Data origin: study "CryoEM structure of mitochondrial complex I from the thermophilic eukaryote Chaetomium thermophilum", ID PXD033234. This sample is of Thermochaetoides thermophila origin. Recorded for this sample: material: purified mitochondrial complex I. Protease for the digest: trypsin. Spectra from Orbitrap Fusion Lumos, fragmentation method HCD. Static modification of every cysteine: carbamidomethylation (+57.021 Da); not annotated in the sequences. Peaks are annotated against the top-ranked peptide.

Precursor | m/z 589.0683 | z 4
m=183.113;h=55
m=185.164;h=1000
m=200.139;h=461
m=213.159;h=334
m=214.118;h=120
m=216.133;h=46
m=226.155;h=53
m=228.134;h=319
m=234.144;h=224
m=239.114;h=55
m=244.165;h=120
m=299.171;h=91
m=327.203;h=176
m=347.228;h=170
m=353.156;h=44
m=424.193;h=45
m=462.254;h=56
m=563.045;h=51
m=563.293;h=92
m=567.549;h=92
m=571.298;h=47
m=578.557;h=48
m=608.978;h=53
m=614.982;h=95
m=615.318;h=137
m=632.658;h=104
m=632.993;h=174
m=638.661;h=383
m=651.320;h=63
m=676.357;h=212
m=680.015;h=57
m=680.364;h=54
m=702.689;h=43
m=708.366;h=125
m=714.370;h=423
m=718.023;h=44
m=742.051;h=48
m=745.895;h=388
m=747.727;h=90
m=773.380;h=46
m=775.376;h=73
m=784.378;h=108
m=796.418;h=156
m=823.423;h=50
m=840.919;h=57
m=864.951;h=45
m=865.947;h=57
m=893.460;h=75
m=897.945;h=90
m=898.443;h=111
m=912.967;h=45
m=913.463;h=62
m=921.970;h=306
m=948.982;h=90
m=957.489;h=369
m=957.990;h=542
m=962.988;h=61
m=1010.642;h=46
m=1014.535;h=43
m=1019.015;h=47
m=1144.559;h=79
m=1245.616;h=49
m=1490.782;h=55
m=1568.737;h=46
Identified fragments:
m/z 234.144: y2
m/z 347.228: y3
m/z 462.254: y4
m/z 1490.782: y13
m/z 745.895: y13^2
m/z 796.418: y14^2
m/z 864.951: y15^2
m/z 893.460: y16^2
m/z 921.970: y17^2
m/z 614.982: y17^3
m/z 957.489: y18^2
m/z 638.661: y18^3
m/z 676.357: y19^3
m/z 714.370: y20^3
m/z 213.159: b2
m/z 327.203: b3
m/z 216.133: y2-H2O
m/z 615.318: y11-NH3^2
m/z 912.967: y17-H2O^2
m/z 913.463: y17-NH3^2
m/z 948.982: y18-NH3^2
m/z 185.164: a2
m/z 200.139: internal-NL-CO
m/z 214.118: internal-VN
m/z 228.134: internal-NL
m/z 239.114: internal-HT
m/z 299.171: internal-NLA
m/z 353.156: internal-GGHT
m/z 957.990: y18^2 M+1
Assignment: LVNLAGGHTPFERDIATVDLSK
P(correct): 99%
Lower-ranked matches: none
Mods: none
Chemical formula: C104H169N29O33
Calculated mass: 2352.2438 Da
Precursor error: +0.1 ppm
Backbone bonds with an ion: 11 of 21
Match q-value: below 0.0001
From protein: Putative UPF0619 GPI-anchored membrane protein (CTHT_0072360, G0SFW3)
Organism: Chaetomium thermophilum
Observed mass: 2352.244 Da
Stretches of unproven order: L1-V2, P10-V18, S21-K22